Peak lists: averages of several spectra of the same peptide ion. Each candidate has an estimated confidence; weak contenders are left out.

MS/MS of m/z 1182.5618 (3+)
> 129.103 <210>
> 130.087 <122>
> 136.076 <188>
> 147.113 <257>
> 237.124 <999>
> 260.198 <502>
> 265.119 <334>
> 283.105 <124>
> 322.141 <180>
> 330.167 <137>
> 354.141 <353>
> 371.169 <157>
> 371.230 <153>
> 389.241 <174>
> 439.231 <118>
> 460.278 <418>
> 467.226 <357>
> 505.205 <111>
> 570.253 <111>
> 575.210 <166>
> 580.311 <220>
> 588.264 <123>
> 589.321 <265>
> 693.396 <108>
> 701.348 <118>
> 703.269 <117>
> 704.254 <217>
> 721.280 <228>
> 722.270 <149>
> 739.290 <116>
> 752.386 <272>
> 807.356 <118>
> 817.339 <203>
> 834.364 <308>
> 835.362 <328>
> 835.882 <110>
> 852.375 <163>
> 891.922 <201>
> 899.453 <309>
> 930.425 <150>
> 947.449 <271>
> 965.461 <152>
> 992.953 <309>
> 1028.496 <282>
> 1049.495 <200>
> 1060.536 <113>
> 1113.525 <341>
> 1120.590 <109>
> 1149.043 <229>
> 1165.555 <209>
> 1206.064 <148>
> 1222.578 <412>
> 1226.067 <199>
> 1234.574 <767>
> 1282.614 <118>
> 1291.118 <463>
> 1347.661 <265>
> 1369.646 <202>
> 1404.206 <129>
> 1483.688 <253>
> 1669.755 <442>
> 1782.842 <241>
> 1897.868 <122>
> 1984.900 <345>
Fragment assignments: 129.103 -> y(1)-18 | 130.087 -> y(1)-17 | 136.076 -> Imm-Y | 147.113 -> y(1) | 237.124 -> a(2) | 260.198 -> y(2) | 265.119 -> b(2) | 322.141 -> b(3) | 330.167 -> int SEL | 371.230 -> y(3)-18 | 389.241 -> y(3) | 460.278 -> y(4) | 505.205 -> b(5)-18 | 589.321 -> y(5) | 721.280 -> b(7)-18 | 722.270 -> b(7)-17 | 739.290 -> b(7) | 752.386 -> y(6) | 834.364 -> b(8)-18 | 835.362 -> b(8)-18 isotope | 852.375 -> b(8) | 891.922 -> y(15)^2 | 899.453 -> y(7) | 947.449 -> b(9)-18 | 965.461 -> b(9) | 992.953 -> y(17)^2 | 1028.496 -> y(8) | 1049.495 -> y(18)^2 | 1060.536 -> b(10)-18 | 1113.525 -> y(20)^2 | 1149.043 -> y(21)^2 | 1165.555 -> y(9) | 1206.064 -> y(22)^2 | 1222.578 -> y(10) | 1226.067 -> y(23)-17^2 | 1234.574 -> y(23)^2 | 1282.614 -> y(24)-17^2 | 1291.118 -> y(24)^2 | 1347.661 -> y(25)^2 | 1369.646 -> y(11) | 1404.206 -> y(26)^2 | 1483.688 -> y(12) | 1669.755 -> y(14) | 1782.842 -> y(15) | 1897.868 -> y(16) | 1984.900 -> y(17)
Best match: TYGSNSELLLGNAGAISDLGENFGHEFYEAELK
Est. probability: 0.99
PTMs: none; Calculated monoisotopic mass: 3544.6634 Da; Explained intensity: 81%; Backbone bonds with an ion: 26 of 32; Residues the ladder does not order: T1-Y2, S4-E7, G14-A15, G20-E21

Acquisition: Species sampled: Escherichia coli. Precursors were fragmented using HCD.